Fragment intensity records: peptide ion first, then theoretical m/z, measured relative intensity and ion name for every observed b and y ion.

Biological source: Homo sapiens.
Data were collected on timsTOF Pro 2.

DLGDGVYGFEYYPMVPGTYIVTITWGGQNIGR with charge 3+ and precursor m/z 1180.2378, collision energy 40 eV
232.140 | 76 = y2
345.224 | 20 = y3
459.267 | 59 = y4
557.257 | 32 = b6
587.326 | 20 = y5
601.817 | 62 = y11^2+
644.347 | 31 = y6
651.352 | 42 = y12^2+
701.369 | 100 = y7
707.894 | 10 = y13^2+
720.320 | 10 = b7
777.341 | 24 = b8
887.448 | 34 = y8
916.986 | 45 = y17^2+
924.410 | 68 = b9
988.496 | 48 = y9
1053.452 | 32 = b10
1080.567 | 47 = y20^2+
1101.580 | 39 = y10
1162.099 | 24 = y21^2+
1202.628 | 27 = y11
1216.516 | 22 = b11
1301.696 | 49 = y12
1379.579 | 55 = b12
1410.197 | 33 = y25^2+
1414.780 | 22 = y13
1577.844 | 23 = y14

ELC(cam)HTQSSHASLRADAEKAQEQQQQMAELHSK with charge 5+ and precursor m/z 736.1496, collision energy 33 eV
307.169 | 56 = y5^2+
371.204 | 46 = y3
403.165 | 20 = b3
408.208 | 45 = y7^2+
472.237 | 22 = y8^2+
484.288 | 42 = y4
540.224 | 18 = b4
540.730 | 11 = b9^2+
600.296 | 20 = y10^2+
613.330 | 43 = y5
619.765 | 42 = b11^2+
641.271 | 9 = b5
664.325 | 59 = y11^2+
676.307 | 67 = b12^2+
684.367 | 100 = y6
728.846 | 22 = y12^2+
754.357 | 26 = b13^2+
769.330 | 54 = b6
815.408 | 38 = y7
847.389 | 71 = b15^2+
856.362 | 18 = b7
943.394 | 29 = b8
943.467 | 48 = y8
1011.477 | 10 = b18^2+
1071.525 | 9 = y9
1175.546 | 42 = b21^2+
1199.584 | 46 = y10
1239.575 | 58 = b22^2+
1351.606 | 8 = b12
1456.685 | 8 = y12
1597.223 | 28 = b28^2+

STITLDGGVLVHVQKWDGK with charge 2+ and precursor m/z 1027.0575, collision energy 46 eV
319.161 | 13 = y3
403.219 | 60 = b4
505.241 | 35 = y4
516.303 | 100 = b5
633.336 | 27 = y5
745.373 | 35 = b8
761.394 | 39 = y6
844.441 | 26 = b9
860.462 | 25 = y7
997.521 | 47 = y8
1056.594 | 11 = b11
1096.590 | 48 = y9
1209.674 | 26 = y10
1292.721 | 27 = b13
1308.742 | 35 = y11
1422.785 | 47 = y13
1548.874 | 30 = b15
1650.896 | 58 = y15